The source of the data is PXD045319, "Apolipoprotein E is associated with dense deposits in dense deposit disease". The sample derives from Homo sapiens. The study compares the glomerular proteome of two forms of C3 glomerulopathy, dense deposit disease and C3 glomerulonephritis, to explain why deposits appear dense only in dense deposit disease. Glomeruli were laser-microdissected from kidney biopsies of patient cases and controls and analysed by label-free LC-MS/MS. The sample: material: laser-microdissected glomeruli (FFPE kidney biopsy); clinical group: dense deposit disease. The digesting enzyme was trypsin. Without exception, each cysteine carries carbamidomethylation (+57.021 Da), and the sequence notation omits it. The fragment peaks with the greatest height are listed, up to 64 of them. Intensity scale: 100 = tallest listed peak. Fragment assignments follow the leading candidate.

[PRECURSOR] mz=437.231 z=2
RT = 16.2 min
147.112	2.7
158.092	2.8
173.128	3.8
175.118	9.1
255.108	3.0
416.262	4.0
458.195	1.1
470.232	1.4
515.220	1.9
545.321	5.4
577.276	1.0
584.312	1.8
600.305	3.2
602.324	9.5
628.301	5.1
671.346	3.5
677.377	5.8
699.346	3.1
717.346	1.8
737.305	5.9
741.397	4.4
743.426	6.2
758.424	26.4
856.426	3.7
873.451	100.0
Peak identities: 175.118 [y1]; 416.262 [y4]; 602.324 [y6]; 758.424 [y7]; 458.195 [b4]; 515.220 [b5]; 628.301 [b6]; 699.346 [b7]; 158.092 [y1-NH3]; 584.312 [y6-H2O]; 741.397 [y7-NH3]; 255.108 [b2-NH3]; 600.305 [a6]; 671.346 [a7]; 873.451 [precursor]
Matches:
1. DRGEGLAR - 99%
Theoretical neutral mass: 872.4464 Da
Share of listed intensity explained: 83%
Bonds covered: 6 of 7
Source protein: Hematopoietic progenitor cell antigen CD34 (CD34, P28906)
Location: 205-212
Taxon: Homo sapiens
Precursor neutral mass: 872.447 Da